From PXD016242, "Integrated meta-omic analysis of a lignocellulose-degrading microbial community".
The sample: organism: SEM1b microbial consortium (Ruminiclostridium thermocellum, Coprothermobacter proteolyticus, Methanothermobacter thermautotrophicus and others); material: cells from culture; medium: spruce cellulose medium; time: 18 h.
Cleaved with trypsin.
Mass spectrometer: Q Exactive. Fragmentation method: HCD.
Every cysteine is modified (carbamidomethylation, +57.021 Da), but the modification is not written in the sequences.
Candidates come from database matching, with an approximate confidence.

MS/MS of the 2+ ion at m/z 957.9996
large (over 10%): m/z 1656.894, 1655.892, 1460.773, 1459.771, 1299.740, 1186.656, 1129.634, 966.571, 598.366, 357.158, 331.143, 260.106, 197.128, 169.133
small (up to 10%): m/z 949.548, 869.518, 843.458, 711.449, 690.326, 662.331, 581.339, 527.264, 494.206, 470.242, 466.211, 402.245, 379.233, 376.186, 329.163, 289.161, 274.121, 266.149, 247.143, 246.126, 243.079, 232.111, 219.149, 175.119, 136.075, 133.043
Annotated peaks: Imm-C(cam) at 133.043, Imm-Y at 136.075, int(PV-28) at 169.133, y1 at 175.119, int(PV) at 197.128, a2 at 232.111, int(CL-28) at 246.126, b2 at 260.106, int(CL) at 274.121, y2 at 289.161, a3 at 329.163, int(CLG) at 331.143, b3 at 357.158, y3 at 402.245, int(PVCL) at 470.242, int(CLGY) at 494.206, int(PVCLG) at 527.264, y5-17 at 581.339, y5 at 598.366, int(PVCLGY) at 690.326, y6 at 711.449, y8 at 869.518, y9-17 at 949.548, y9 at 966.571, y10 at 1129.634, y11 at 1186.656, y12 at 1299.740, y13 at 1459.771, y13 M+1 at 1460.773, y15 at 1655.892, y15 M+1 at 1656.894
Putative IDs:
#1 VCPVCLGYPGTLPVLNR: very strong
Calculated monoisotopic mass: 1913.9856 Da | Mass error: -0.5 ppm | Matched intensity: 90% | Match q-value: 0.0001 | Protein match: Aspartyl/glutamyl-tRNA(Asn/Gln) amidotransferase subunit B (gatB, B5Y6U9) | Position in protein: 37-53 | Species: Coprothermobacter proteolyticus | Order not fixed by the main ion series: V1-C2, G10-T11, P13-V14